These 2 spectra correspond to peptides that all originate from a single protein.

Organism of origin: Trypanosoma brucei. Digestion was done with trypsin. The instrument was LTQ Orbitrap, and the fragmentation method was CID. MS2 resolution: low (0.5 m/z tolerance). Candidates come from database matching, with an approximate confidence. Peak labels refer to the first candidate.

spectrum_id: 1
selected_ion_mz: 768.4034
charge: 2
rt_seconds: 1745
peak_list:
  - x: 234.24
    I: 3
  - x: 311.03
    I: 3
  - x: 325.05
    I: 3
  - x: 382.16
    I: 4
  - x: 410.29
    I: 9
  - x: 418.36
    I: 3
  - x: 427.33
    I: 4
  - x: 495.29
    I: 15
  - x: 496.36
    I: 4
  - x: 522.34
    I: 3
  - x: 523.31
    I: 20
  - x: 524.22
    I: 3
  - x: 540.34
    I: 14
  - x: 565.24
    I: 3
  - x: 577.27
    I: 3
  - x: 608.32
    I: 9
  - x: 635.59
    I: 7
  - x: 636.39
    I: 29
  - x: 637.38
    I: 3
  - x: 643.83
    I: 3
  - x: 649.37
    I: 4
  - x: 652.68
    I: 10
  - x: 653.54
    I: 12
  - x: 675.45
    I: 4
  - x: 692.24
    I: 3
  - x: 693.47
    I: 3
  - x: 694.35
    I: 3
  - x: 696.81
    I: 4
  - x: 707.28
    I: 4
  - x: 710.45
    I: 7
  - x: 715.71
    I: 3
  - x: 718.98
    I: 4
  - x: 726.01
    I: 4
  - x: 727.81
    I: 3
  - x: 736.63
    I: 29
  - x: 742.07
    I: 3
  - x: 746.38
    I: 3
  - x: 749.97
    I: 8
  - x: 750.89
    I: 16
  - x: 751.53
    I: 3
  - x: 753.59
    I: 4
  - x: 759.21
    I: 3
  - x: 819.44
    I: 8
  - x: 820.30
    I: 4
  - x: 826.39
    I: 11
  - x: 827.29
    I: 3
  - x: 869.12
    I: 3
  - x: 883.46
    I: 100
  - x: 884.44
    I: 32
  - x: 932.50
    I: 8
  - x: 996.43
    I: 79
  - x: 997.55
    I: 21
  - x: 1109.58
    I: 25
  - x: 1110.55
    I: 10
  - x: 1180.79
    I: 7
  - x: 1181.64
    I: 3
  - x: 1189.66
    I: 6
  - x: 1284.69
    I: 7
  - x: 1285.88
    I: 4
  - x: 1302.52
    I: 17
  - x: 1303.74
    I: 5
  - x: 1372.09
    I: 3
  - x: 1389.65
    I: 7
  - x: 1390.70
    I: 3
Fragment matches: 883.46 is y8 | 996.43 is y9 | 636.39 is b7-NH3 | 1109.58 is y10 | 997.55 is y9 isotope | 523.31 is b6-NH3 | 1302.52 is b13 | 540.34 is b6 | 653.54 is b7 | 826.39 is y7 | 1110.55 is y10 isotope | 410.29 is b5-NH3 | 1284.69 is b13-H2O | 1389.65 is b14 | 710.45 is b8 | 1189.66 is b12 | 1285.88 is b13-H2O isotope | 427.33 is b5 | 1390.70 is b14 isotope | 693.47 is b8-NH3 | 522.34 is b6-H2O | 418.36 is y4 | 524.22 is b6-NH3 isotope | 234.24 is y2 | 827.29 is y7 isotope | 637.38 is b7-NH3 isotope | 565.24 is y5
Call: LGANAILGC(pam)SM(ox)AISK
How sure: very likely, 90%

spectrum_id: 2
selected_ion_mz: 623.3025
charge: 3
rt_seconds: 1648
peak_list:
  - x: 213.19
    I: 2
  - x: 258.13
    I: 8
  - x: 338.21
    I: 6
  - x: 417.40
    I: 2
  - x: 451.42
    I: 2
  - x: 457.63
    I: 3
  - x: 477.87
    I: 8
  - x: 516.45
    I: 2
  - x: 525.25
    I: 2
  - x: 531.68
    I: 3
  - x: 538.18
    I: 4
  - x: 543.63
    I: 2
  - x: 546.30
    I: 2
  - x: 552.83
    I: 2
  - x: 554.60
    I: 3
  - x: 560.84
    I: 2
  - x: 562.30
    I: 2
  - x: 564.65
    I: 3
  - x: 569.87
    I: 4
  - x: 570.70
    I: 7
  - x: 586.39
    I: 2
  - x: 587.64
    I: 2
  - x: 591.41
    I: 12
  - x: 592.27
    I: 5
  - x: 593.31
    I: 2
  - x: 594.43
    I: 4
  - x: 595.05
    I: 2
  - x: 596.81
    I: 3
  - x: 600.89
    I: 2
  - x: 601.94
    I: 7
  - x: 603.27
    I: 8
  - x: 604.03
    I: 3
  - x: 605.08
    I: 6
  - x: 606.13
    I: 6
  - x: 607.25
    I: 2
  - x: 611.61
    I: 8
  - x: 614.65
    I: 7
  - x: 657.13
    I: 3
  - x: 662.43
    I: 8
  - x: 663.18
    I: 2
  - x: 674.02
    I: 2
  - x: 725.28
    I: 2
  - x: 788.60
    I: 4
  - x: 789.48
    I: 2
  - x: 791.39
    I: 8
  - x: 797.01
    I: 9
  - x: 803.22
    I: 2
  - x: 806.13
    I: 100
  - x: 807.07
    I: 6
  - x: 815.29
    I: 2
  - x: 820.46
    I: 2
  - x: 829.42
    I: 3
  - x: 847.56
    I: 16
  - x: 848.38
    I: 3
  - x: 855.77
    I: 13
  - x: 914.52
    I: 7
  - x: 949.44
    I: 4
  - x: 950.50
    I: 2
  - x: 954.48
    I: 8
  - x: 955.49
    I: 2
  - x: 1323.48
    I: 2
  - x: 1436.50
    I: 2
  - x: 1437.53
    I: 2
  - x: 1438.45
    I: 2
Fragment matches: 806.13 is y15 2+ | 847.56 is b17 2+ | 855.77 is y16 2+ | 591.41 is y4 | 797.01 is y15-H2O 2+ | 662.43 is y5 | 954.48 is y7 | 791.39 is y6 | 477.87 is y7 2+ | 258.13 is b3 | 914.52 is b11 | 592.27 is y4 isotope | 815.29 is b10 | 417.40 is y3 | 955.49 is y7 isotope
Call: SAVPSGASTGVYEAC(pam)ELR
How sure: very likely, 90%

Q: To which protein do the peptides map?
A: phosphopyruvate hydratase (Tb10.70.4740, Q38BV6).

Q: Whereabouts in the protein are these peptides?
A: SAVPSGASTGVYEACELR (33-50), LGANAILGCSMAISK (104-118).

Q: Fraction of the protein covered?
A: Sequence coverage: 33/429 residues, 8%.